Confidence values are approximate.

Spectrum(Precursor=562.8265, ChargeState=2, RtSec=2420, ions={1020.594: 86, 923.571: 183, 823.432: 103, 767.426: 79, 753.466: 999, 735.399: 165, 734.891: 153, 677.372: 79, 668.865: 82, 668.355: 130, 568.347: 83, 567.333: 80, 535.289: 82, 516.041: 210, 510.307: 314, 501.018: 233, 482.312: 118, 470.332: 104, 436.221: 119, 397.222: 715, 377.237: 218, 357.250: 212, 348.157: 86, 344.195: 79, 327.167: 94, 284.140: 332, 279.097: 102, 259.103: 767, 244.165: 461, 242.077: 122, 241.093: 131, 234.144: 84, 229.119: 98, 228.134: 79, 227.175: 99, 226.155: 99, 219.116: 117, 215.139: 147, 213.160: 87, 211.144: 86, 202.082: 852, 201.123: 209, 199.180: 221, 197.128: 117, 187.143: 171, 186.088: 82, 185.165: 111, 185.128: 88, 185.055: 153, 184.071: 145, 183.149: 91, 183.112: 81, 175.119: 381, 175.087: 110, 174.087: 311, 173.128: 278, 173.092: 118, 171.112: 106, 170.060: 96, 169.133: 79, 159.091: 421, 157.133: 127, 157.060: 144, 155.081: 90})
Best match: NSGLPWILPK, 0.99
Modified residues: none; Elemental formula: C54H85N13O13; Precursor error: -0.5 ppm; Bond coverage: 6 of 9; Order taken from the database: N1-S2, P5-W6, P9-K10
Identified fragments: 159.091 is imm(W), 171.112 is internal GL, 174.087 is a2+, 183.149 is internal LP-CO, 184.071 is b2-H2O+, 185.055 is b2-NH3+, 199.180 is internal IL-CO, 202.082 is b2+, 211.144 is internal LP, 226.155 is y2-H2O+, 227.175 is internal IL, 241.093 is b3-H2O+, 242.077 is b3-NH3+, 244.165 is y2+, 259.103 is b3+, 284.140 is internal PW, 357.250 is y3+, 377.237 is y6++, 397.222 is internal LPW, 470.332 is y4+, 510.307 is internal LPWI, 753.466 is y6+, 923.571 is y8+

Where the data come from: Material from Nicotiana benthamiana was analysed. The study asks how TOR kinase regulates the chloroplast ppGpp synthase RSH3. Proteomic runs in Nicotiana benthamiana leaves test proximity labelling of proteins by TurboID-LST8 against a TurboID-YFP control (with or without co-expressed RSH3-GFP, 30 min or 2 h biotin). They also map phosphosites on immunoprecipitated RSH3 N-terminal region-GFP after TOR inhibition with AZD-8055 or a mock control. Sample conditions: material: leaf; treatment: biotin labelling; time: 30 min; extract: streptavidin enrichment of biotinylated proteins. Protein digestion was performed with trypsin. How were the spectra acquired? On Q Exactive, using HCD.